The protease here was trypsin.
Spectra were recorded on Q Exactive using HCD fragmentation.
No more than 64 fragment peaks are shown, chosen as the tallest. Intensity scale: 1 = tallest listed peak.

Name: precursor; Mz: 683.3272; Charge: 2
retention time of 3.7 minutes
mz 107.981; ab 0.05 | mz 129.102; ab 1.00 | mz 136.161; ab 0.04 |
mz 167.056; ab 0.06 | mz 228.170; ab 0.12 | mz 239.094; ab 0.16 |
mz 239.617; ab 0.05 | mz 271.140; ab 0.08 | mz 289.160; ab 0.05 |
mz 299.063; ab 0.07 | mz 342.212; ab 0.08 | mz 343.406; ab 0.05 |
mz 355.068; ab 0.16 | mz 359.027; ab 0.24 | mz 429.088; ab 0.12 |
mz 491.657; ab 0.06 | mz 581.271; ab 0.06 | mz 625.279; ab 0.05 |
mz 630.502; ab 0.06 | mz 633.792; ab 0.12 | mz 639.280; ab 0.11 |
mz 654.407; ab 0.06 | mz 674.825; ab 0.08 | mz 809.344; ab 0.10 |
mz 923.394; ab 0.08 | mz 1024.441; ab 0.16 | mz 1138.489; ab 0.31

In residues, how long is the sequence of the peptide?
The peptide has 11 residues.

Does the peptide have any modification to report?
No, nothing to report.

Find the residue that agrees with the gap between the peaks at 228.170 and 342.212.
Observed difference: 114.042. Matching residue: asparagine (N). Residue mass: 114.043.

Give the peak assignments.
y2 = 289.160, y4 = 581.271, y6 = 809.344, y7 = 923.394, y8 = 1024.441, y9 = 1138.489, y10 2+ = 633.792, b2 = 228.170, b3 = 342.212, y10-NH3 2+ = 625.279

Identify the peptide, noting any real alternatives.
1. VKNTNNNEYNR | secure